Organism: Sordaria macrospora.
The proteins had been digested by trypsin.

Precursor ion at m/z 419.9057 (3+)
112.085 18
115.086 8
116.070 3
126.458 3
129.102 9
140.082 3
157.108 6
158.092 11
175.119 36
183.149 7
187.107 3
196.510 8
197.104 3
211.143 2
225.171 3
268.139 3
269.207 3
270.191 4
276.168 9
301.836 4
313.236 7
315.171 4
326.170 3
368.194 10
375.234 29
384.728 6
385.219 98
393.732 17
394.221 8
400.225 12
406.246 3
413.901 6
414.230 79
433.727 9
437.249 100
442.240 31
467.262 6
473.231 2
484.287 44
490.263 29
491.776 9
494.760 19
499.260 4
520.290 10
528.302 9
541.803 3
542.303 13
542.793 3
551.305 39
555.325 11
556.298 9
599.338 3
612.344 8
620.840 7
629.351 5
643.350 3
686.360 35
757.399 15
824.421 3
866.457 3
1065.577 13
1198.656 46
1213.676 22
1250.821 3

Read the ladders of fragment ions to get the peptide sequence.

Precursor: m/z 419.9057; charge: 3+; neutral mass: 1256.695 Da.

Reading the y ions from the C-terminus, with water plus a proton (19.018) as the start:
y1 175.119: +156.101 = R
y2 276.168: +101.049 = T
y3 375.234: +99.066 = V
y4 490.263: +115.029 = D
Taking the last y ion from MH+ leaves 767.44 = a stretch that the mass alone does not identify

b series, N-terminal residue first, counted from a proton (1.007):
b2 270.191: +269.184 = a gap that fits L/I + R (order open)
b3 385.219: +115.028 = D
b4 484.287: +99.068 = V
b5 555.325: +71.038 = A
b6 612.344: +57.019 = G

b 612.344 plus y 490.263 differs from the neutral mass plus two protons by 156.10 = R

These singly charged ions give only part of the sequence: <269.184>DVAGRDVTR.

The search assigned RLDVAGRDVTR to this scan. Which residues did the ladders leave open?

269.184 Da is RL, whose residues add up to 269.185.
Calculated mass 1256.695 Da; observed 1256.695 Da.

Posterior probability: 99%
Ions assigned:
ion	m/z
y1-H2O	157.11
y1-NH3	158.09
y1	175.12
b2	270.19
y2	276.17
y5-NH3++	315.17
b3-NH3	368.19
y3	375.23
b7++	384.73
b3	385.22
prec-H2O+++	413.90
prec-NH3+++	414.23
b8-NH3++	433.73
y8++	437.25
b8++	442.24
b4-NH3	467.26
y4-NH3	473.23
b4	484.29
y4	490.26
b9++	491.78
y9++	494.76
b10++	542.30
y10-NH3++	542.79
y10++	551.31
b5	555.33
b6	612.34
prec++	629.35
y6-NH3	686.36
y7-NH3	757.40
b8-NH3	866.46
b10-H2O	1065.58